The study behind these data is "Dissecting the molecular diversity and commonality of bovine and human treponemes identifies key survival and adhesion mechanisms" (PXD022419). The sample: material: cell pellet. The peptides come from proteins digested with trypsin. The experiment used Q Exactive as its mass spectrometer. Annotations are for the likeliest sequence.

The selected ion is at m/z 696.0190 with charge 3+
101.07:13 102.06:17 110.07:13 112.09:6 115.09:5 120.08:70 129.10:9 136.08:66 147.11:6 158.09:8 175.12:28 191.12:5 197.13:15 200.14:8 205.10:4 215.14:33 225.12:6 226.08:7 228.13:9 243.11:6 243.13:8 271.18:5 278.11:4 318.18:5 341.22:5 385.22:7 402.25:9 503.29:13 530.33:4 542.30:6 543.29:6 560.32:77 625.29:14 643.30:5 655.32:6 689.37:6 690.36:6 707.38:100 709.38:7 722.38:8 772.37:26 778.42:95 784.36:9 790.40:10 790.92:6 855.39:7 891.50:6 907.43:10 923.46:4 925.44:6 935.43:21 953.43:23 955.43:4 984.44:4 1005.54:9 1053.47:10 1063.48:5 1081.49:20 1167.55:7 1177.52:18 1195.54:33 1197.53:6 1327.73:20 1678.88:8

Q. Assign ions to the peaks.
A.
y7	707.38
y8	778.42
y6	560.32
Imm-F	120.08
Imm-Y	136.08
a2	215.14
b9	1195.54
y1	175.12
b6-H2O	772.37
b7	953.43
b7-H2O	935.43
b8	1081.49
b9-H2O	1177.52
a1	102.06
b5-H2O	625.29
y5	503.29
Imm-Q	101.07
y4	402.25
internal NL	228.13
y10	1005.54
y13++	722.38
internal NL-CO	200.14
y1-NH3	158.09
b2	243.13
a9	1167.55
y4-NH3	385.22
y7-NH3	690.36
internal QN	243.11
y7-H2O	689.37
a7	925.44
b2-H2O	225.12
y9	891.50
Imm-R-NH3	112.09
y6-NH3	543.29
y6-H2O	542.30
b5	643.30
b8-H2O	1063.48
y2-NH3	271.18
internal FG	205.10

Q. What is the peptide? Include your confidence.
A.
- ELEDRFYQNLAFGTGGLR (near certain, 99%)

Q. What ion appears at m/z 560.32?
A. m/z 560.32, ion y6, the last 6 residues (GTGGLR), charge 1+.

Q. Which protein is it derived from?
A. Phospho-sugar mutase (pgcA, A0A0B7H150, Treponema phagedenis), residues 37 to 54.